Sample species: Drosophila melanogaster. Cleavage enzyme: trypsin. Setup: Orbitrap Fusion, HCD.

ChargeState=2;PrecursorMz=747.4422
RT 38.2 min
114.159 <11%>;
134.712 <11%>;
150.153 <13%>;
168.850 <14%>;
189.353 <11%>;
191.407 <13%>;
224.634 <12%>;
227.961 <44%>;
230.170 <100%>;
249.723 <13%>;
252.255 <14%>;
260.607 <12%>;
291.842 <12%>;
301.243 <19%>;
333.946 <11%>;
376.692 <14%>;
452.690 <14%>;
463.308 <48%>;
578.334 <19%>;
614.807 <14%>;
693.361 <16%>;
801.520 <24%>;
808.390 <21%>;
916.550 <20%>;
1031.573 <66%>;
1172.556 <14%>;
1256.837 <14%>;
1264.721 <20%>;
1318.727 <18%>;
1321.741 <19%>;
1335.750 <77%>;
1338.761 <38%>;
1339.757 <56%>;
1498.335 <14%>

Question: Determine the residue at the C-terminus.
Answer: Lysine (K).

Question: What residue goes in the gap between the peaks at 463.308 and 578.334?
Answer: The spacing of 115.026 matches aspartate (D), whose residue mass is 115.027.

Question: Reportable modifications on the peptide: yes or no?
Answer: Yep: a TMT 6/10/11-plex tag on the N-terminus, a TMT 6/10/11-plex tag on K2 and a TMT 6/10/11-plex tag on K7.

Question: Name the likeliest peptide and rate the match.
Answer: (+229.16)-VK(+229.16)DDDSK(+229.16), 0.99

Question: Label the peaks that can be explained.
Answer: 230.17 (whole tag), 1031.57 (b5), 463.31 (y2), 801.52 (b3), 808.39 (y5), 916.55 (b4), 578.33 (y3), 301.24 (a1), 693.36 (y4)

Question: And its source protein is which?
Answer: Tropomodulin, isoform N (tmod, A0A0B4K6N4), residues 280 to 286; the same sequence is also encoded elsewhere (other genes: 3).